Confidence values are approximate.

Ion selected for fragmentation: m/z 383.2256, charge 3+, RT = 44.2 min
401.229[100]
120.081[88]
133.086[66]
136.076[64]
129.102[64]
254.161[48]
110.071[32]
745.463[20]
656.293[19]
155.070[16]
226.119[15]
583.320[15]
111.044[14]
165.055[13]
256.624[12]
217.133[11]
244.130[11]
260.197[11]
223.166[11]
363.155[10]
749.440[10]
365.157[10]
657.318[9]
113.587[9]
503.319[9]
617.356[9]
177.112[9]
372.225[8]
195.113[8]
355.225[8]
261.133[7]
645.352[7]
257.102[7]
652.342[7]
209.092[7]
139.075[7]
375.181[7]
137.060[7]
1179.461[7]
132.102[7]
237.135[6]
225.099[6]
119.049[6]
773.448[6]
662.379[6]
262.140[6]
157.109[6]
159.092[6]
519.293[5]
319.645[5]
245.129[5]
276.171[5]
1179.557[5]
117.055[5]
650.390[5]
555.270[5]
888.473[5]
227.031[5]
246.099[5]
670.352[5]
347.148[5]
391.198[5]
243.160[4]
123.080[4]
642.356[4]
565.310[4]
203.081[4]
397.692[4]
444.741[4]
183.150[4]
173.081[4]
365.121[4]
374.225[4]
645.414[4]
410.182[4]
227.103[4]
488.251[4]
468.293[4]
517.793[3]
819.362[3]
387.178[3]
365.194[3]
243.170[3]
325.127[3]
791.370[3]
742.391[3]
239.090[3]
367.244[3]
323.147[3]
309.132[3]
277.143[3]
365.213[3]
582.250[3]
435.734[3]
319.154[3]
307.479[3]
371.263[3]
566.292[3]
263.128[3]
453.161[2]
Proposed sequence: RPFPFKDKL, probability 0.99
Theoretical neutral mass: 1146.6550 Da; Observed mass: 1146.655 Da
Labelled peaks:
132.102  y1
260.197  y2
503.319  y4
650.390  y5
374.225  y6++
254.161  b2
401.229  b3
645.352  b5
773.448  b6
888.473  b7
444.741  b7++
243.170  y2-NH3
243.160  y4-H2O++
237.135  b2-NH3
435.734  b7-H2O++
617.356  a5
372.225  internal KDK
391.198  internal FKD
488.251  internal PFKD
519.293  internal FKDK
120.081  immonium F

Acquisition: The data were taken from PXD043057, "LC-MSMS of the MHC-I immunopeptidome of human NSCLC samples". The material is from Homo sapiens. The samples were not digested with a protease. Tandem mass spectra were obtained on orbitrap.